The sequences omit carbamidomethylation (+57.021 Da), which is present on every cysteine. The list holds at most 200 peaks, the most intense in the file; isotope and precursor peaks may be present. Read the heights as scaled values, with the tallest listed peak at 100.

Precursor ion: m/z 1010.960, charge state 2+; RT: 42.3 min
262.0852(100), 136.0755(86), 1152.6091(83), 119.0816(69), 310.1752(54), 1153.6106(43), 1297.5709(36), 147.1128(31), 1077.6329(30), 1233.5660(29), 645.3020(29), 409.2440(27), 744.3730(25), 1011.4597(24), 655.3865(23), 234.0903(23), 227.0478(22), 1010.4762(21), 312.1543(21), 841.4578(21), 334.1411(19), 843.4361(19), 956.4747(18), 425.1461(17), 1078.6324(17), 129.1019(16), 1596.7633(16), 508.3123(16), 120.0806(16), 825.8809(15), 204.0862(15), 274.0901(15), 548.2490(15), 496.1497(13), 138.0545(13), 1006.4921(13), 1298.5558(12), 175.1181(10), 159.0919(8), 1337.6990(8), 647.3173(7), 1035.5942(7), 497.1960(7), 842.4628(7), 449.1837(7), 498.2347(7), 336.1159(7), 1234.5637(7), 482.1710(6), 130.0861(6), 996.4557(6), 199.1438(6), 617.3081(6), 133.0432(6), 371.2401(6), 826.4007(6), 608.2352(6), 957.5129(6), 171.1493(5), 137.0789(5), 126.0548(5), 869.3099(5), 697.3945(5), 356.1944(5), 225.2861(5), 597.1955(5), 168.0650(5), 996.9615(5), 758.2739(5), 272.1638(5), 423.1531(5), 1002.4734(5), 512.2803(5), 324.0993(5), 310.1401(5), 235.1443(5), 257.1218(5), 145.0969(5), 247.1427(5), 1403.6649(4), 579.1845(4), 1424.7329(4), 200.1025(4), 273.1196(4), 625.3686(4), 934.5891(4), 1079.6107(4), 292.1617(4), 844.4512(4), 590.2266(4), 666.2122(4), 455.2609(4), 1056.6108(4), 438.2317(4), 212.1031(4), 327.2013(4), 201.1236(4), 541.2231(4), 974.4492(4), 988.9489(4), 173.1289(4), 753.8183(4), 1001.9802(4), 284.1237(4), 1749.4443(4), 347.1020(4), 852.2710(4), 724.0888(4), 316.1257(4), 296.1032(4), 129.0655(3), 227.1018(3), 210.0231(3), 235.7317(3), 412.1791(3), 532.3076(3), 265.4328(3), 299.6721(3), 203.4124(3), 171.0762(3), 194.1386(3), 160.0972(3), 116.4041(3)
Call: TCYGDSGQPVDWFVVYK
P(correct): 99%
Also possible: none
Mods: only the fixed ones
Formula: C93H129N21O28S
Explained intensity: 55%
Precursor neutral mass: 2019.905 Da
Fragment ions:
147.1128: y1
310.1752: y2
409.2440: y3
508.3123: y4
655.3865: y5
841.4578: y6
956.4747: y7
1152.6091: y9
1337.6990: y11
1424.7329: y12
1596.7633: y14
262.0852: b2
425.1461: b3
482.1710: b4
597.1955: b5
869.3099: b8
129.1019: y1-18
130.0861: y1-17
579.1845: b5-18
666.2122: b6-18
852.2710: b8-17
234.0903: a2
171.1493: internal VV-28
199.1438: internal VV
247.1427: internal FV
273.1196: internal SGQ
312.1543: internal PVD
324.0993: internal CY
336.1159: internal YGD
423.1531: internal YGDS
449.1837: internal DWF
496.1497: internal CYGD
498.2347: internal PVDW
548.2490: internal VDWF
645.3020: internal PVDWF
744.3730: internal PVDWFV
120.0806: Imm-F
133.0432: Imm-C(cam)
136.0755: Imm-Y
159.0919: Imm-W
137.0789: Imm-Y isotope
842.4628: y6 isotope
1153.6106: y9 isotope

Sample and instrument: Sample from Homo sapiens. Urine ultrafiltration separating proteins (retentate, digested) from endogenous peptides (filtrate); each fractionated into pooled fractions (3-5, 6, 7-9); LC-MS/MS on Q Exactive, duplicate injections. Fragmentation type: HCD.